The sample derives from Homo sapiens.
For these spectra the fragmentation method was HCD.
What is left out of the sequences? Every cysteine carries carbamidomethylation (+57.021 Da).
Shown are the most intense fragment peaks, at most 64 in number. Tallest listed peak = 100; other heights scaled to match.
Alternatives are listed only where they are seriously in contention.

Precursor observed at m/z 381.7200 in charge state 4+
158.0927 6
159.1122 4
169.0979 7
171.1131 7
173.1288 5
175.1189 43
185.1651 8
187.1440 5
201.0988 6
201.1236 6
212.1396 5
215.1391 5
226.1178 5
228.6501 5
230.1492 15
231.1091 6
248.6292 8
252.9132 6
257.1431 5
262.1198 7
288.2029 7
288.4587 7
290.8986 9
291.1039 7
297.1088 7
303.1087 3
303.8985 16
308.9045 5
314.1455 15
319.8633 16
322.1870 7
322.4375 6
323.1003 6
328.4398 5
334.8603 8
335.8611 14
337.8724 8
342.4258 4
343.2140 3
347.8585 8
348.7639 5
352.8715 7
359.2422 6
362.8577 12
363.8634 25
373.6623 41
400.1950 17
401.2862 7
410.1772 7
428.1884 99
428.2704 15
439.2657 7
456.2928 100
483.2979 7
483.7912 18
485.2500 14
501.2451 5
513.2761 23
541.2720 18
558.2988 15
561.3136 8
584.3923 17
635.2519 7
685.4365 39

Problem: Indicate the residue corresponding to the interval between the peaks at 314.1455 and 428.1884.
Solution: The two peaks differ by 114.0429; this matches asparagine (N), residue mass 114.0429.

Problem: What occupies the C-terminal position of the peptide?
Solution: R, that is, arginine.

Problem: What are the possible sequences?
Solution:
1. [Acetyl]-RDNIQGITKPAIR	0.90

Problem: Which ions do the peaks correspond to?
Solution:
m/z 456.2928: y4
m/z 428.1884: b3
m/z 175.1189: y1
m/z 685.4365: y6
m/z 513.2761: a4
m/z 483.7912: y9-NH3++
m/z 541.2720: b4
m/z 400.1950: a3
m/z 584.3923: y5
m/z 230.1492: TK internal
m/z 314.1455: b2
m/z 428.2704: y8++
m/z 288.2029: y2
m/z 171.1131: GI internal
m/z 483.2979: y9-H2O++
m/z 439.2657: y4-NH3
m/z 410.1772: b3-H2O
m/z 169.0979: PA internal
m/z 359.2422: y3
m/z 158.0927: y1-NH3
m/z 228.6501: y4++
m/z 212.1396: TK-H2O internal
m/z 187.1440: IT-CO internal
m/z 215.1391: IT internal